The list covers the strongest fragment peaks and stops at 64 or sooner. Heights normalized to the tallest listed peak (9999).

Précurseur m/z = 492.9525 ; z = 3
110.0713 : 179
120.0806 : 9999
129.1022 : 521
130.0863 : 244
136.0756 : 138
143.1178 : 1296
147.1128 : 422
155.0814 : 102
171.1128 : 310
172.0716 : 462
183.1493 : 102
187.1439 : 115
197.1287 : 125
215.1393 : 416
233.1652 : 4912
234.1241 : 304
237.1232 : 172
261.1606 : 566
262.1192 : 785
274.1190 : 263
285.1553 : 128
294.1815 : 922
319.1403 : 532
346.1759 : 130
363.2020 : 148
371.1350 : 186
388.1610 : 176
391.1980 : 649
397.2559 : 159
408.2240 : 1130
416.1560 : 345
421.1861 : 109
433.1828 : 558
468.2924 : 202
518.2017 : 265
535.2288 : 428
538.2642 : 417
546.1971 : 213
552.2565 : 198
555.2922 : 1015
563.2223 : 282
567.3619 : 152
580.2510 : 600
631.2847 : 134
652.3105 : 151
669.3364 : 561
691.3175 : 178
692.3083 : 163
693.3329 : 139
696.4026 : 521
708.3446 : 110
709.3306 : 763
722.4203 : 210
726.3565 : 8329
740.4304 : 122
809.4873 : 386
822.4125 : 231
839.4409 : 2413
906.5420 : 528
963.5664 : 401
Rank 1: GIEITGPLEVAHLK, probability 0.90
Chemical formula: C67H113N17O20
Precursor error: +0.6 ppm
Share of listed intensity explained: 12%
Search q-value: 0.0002
Observed mass: 1475.836 Da
Peptide ends: one end was not made by the enzyme
Identified fragments:
110.0713 : 179 = Imm-H
120.0806 : 9999 = n/a
129.1022 : 521 = y1-H2O
130.0863 : 244 = y1-NH3
136.0756 : 138 = n/a
143.1178 : 1296 = a2
147.1128 : 422 = y1
155.0814 : 102 = n/a
171.1128 : 310 = b2
172.0716 : 462 = n/a
183.1493 : 102 = n/a
187.1439 : 115 = n/a
197.1287 : 125 = n/a
215.1393 : 416 = n/a
233.1652 : 4912 = n/a
234.1241 : 304 = n/a
237.1232 : 172 = n/a
261.1606 : 566 = n/a
262.1192 : 785 = n/a
274.1190 : 263 = n/a
285.1553 : 128 = n/a
294.1815 : 922 = n/a
319.1403 : 532 = n/a
346.1759 : 130 = n/a
363.2020 : 148 = n/a
371.1350 : 186 = n/a
388.1610 : 176 = n/a
391.1980 : 649 = n/a
397.2559 : 159 = y3
408.2240 : 1130 = n/a
416.1560 : 345 = n/a
421.1861 : 109 = n/a
433.1828 : 558 = n/a
468.2924 : 202 = y4
518.2017 : 265 = n/a
535.2288 : 428 = n/a
538.2642 : 417 = n/a
546.1971 : 213 = n/a
552.2565 : 198 = n/a
555.2922 : 1015 = n/a
563.2223 : 282 = n/a
567.3619 : 152 = y5
580.2510 : 600 = n/a
631.2847 : 134 = n/a
652.3105 : 151 = n/a
669.3364 : 561 = n/a
691.3175 : 178 = n/a
692.3083 : 163 = n/a
693.3329 : 139 = n/a
696.4026 : 521 = y6
708.3446 : 110 = n/a
709.3306 : 763 = n/a
722.4203 : 210 = n/a
726.3565 : 8329 = n/a
740.4304 : 122 = n/a
809.4873 : 386 = y7
822.4125 : 231 = n/a
839.4409 : 2413 = n/a
906.5420 : 528 = y8
963.5664 : 401 = y9

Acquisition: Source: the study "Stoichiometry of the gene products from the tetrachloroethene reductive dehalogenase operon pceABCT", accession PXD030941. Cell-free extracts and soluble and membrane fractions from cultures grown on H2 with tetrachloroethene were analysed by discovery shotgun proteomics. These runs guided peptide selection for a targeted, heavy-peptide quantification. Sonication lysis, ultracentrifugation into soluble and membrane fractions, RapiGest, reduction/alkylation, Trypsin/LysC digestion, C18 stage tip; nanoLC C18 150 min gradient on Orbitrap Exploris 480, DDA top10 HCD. Protease used: trypsin. The measurements were made on Orbitrap Exploris 480.